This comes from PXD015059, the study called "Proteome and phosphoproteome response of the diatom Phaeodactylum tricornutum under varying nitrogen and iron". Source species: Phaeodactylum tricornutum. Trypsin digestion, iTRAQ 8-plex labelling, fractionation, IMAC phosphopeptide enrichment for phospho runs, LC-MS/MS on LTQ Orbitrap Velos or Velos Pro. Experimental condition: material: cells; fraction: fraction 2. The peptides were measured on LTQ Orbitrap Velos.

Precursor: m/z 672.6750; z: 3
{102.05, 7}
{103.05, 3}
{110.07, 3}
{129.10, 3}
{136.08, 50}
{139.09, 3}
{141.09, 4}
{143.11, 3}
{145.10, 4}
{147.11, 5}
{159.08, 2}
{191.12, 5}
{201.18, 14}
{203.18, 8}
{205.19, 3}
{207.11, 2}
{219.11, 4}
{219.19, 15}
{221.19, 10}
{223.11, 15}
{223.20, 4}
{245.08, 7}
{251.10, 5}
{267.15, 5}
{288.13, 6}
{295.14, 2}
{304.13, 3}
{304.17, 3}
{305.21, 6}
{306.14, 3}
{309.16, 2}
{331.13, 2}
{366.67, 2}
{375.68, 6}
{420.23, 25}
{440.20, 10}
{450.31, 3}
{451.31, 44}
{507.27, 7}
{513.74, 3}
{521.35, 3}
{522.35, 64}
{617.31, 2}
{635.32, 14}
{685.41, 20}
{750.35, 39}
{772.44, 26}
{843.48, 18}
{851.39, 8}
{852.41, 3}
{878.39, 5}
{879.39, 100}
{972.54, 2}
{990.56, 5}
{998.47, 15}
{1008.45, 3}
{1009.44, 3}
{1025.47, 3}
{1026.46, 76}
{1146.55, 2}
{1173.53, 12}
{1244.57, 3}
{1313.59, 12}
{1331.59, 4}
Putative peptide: (+304.21)-DSQDEFFASYAK(+304.21)
Probability: 99%
Next best: none
Theoretical neutral mass: 2015.0097 Da; Error: -3.3 ppm; Share of listed intensity explained: 83%; Cleavages seen: 11 of 11; Measured neutral mass: 2015.003 Da; Stretches of unproven order: none
Identified fragments:
102.05	imm(E)
136.08	imm(Y)
159.08	internal AS
191.12	internal FA-CO
219.11	internal FA
223.11	internal SY-CO
245.08	internal DE
251.10	internal SY
267.15	internal FF-CO
288.13	internal FAS-H2O
295.14	internal FF
305.21	cleaved tag
306.14	internal FAS
331.13	internal SQD
420.23	b1
451.31	y1
507.27	b2
522.35	y2
617.31	b3-H2O
635.32	b3
685.41	y3
750.35	b4
772.44	y4
843.48	y5
851.39	a5
852.41	a5 M+1
879.39	b5
972.54	y6-H2O
990.56	y6
998.47	a6
1008.45	b6-H2O
1009.44	b6-NH3
1026.46	b6
1173.53	b7
1244.57	b8
1313.59	b9-H2O
1331.59	b9